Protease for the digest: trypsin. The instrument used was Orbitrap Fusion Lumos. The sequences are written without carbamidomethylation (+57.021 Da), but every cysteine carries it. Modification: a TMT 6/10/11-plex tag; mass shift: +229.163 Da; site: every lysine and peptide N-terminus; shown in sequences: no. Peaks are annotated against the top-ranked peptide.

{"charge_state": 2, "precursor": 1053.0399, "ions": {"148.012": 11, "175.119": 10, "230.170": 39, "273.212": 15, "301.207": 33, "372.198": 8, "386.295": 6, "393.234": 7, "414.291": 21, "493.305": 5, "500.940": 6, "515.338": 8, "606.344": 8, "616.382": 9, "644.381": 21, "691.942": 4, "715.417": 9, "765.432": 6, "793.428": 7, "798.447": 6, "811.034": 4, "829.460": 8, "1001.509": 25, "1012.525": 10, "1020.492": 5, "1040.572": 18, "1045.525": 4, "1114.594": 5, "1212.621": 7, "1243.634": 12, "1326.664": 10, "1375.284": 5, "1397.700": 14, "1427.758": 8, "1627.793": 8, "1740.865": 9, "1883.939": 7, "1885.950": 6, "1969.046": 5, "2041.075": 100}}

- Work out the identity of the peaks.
  y1 (175.119) | b1 (301.207) | b2 (414.291) | b3 (515.338) | b4 (644.381) | b5 (715.417) | b6 (829.460) | b8 (1001.509) | b9 (1114.594) | b10 (1243.634) | b12 (1427.758) | y3-CH4SO (372.198) | y7-CH4SO (798.447) | y9-CH4SO (1040.572) | y11-CH4SO (1212.621) | y12-CH4SO (1326.664) | y13-CH4SO (1397.700) | y15-CH4SO (1627.793) | y16-CH4SO (1740.865) | a1 (273.212) | a2 (386.295) | a4 (616.382) | cleaved tag (230.170)

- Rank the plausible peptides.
  ALTEANGDIELAIENM[Oxidation]R [high, 99%]

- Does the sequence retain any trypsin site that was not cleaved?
  Zero.

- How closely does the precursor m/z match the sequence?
  Since the calculated m/z is 1053.0409, the error works out to -1.0 ppm.

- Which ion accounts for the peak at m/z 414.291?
  The annotation at m/z 414.291 is b2, which stands for the first 2 residues (AL), charge 1+.